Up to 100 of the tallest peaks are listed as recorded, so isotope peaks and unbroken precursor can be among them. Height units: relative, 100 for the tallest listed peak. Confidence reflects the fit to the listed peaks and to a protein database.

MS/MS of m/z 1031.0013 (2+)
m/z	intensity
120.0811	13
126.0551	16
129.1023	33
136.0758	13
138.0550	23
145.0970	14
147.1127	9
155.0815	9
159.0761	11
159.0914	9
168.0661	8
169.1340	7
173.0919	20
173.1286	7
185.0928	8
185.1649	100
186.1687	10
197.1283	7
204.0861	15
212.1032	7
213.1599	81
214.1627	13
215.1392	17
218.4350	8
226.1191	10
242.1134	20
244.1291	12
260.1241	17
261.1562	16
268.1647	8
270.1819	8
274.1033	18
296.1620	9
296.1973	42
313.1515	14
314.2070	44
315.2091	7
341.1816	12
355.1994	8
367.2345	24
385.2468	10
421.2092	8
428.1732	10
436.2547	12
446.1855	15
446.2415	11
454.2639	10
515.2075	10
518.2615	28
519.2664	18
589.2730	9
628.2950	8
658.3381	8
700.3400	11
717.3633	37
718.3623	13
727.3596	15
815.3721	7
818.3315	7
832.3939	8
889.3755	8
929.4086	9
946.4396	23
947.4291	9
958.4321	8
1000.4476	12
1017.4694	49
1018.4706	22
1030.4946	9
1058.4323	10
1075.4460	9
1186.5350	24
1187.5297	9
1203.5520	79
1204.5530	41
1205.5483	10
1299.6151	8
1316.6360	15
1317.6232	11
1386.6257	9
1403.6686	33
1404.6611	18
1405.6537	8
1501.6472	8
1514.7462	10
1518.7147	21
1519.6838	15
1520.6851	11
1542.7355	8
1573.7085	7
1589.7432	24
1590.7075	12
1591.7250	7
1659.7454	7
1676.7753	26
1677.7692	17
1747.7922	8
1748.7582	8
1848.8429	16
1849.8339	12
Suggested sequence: VITASADSIWANDRDANNK (99%)
Modified residues: none; Theoretical neutral mass: 2059.9923 Da; Precursor error: -2.1 ppm; Bond coverage: 15 of 18; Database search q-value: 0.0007; Measured neutral mass: 2059.988 Da; Residues whose order the peaks leave open: V1-I2, R14-D15, A16-N17
Matched peaks: 129.1023 y1-H2O; 145.0970 int TA-CO; 147.1127 y1; 155.0815 int TA-H2O; 159.0761 int AS; 159.0914 immonium W; 173.0919 int TA; 185.1649 a2; 186.1687 a2+i; 197.1283 int IT-H2O; 213.1599 b2; 214.1627 b2+i; 215.1392 int IT; 242.1134 int TAS-H2O; 244.1291 y2-NH3; 260.1241 int TAS; 261.1562 y2; 274.1033 int SAD; 296.1973 b3-H2O; 314.2070 b3; 315.2091 b3+i; 367.2345 b4-H2O; 385.2468 b4; 446.2415 y4; 454.2639 b5-H2O; 658.3381 b7; 700.3400 y6-NH3; 717.3633 y6; 718.3623 y6+i; 727.3596 b8-H2O; 815.3721 y7-NH3; 832.3939 y7; 929.4086 y8-NH3; 946.4396 y8; 1000.4476 y9-NH3; 1017.4694 y9; 1018.4706 y9+i; 1186.5350 y10-NH3; 1187.5297 y10-NH3+i; 1203.5520 y10; 1204.5530 y10+i; 1205.5483 y10+2i; 1299.6151 y11-NH3; 1316.6360 y11; 1386.6257 y12-NH3; 1403.6686 y12; 1404.6611 y12+i; 1405.6537 y12+2i; 1501.6472 y13-NH3; 1518.7147 y13; 1589.7432 y14; 1659.7454 y15-NH3; 1676.7753 y15; 1677.7692 y15+i; 1747.7922 y16; 1848.8429 y17; 1849.8339 y17+i

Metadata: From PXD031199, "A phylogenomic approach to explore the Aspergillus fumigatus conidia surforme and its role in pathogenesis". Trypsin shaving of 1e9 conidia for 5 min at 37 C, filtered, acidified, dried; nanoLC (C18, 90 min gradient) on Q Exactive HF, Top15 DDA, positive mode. Sample conditions: material: conidial surface peptides (trypsin shaving); medium: potato dextrose agar. Proteins were subjected to digestion with trypsin. Tandem mass spectra were obtained on Q Exactive HF.